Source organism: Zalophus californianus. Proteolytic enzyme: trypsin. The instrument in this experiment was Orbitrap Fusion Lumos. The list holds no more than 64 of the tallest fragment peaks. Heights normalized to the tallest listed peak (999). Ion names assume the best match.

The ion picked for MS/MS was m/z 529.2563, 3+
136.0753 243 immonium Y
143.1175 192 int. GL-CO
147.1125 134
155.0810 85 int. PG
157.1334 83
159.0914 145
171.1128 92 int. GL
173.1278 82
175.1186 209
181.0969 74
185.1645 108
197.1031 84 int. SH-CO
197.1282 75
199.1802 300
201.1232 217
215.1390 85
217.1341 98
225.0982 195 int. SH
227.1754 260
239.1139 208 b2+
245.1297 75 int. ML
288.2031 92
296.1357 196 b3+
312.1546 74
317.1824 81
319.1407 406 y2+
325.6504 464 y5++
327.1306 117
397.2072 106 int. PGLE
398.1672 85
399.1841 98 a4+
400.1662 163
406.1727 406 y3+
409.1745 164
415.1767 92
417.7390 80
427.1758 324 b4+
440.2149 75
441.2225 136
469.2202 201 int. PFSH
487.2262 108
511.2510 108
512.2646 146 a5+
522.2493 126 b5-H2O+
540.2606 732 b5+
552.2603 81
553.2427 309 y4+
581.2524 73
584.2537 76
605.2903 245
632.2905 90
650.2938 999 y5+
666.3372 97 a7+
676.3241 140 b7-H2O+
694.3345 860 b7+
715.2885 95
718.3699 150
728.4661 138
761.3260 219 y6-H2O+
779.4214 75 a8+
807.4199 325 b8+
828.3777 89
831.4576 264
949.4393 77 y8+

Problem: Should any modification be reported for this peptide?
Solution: Modifications to report: none.

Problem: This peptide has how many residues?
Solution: Length: 14 residues.

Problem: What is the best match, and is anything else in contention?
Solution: THGMLPGLEPFSHY
Confidence: 0.99

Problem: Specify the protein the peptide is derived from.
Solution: Neuronal cell adhesion molecule (NRCAM, A0A6J2BBU1), residues 911 to 924.

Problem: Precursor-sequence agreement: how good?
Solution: Theory gives m/z 529.2538; the error is then +4.8 ppm.

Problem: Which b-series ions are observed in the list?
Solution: b2, b3, b4, b5, b7 and b8.